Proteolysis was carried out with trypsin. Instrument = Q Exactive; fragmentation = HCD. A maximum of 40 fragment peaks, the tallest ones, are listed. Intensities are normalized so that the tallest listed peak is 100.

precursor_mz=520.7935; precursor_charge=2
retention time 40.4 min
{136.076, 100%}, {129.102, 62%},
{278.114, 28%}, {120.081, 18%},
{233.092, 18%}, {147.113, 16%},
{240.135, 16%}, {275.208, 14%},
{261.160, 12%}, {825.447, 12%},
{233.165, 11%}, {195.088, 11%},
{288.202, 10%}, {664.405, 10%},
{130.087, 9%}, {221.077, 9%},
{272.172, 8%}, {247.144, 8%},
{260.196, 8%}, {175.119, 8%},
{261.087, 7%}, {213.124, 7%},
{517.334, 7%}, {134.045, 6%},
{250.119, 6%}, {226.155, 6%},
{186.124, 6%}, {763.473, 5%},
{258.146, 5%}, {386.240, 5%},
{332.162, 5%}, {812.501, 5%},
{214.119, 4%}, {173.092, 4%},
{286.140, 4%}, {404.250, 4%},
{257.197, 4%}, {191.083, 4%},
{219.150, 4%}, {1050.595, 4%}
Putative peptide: YNVFLEKK
Certainty: 99%
Formula: C50H77N11O13; Stretches of unproven order: Y1-N2
Matched peaks: imm. F (120.081), y1-H2O (129.102), y1-NH3 (130.087), imm. Y (136.076), y1 (147.113), int NV-CO (186.124), int NV (214.119), int VF-CO (219.150), int FL-CO (233.165), int EK-H2O (240.135), int VF (247.144), a2 (250.119), y2-H2O (257.197), int EK (258.146), b2-NH3 (261.087), int FL (261.160), y2 (275.208), b2 (278.114), y3-H2O (386.240), y3 (404.250), y4 (517.334), y5 (664.405), y6 (763.473)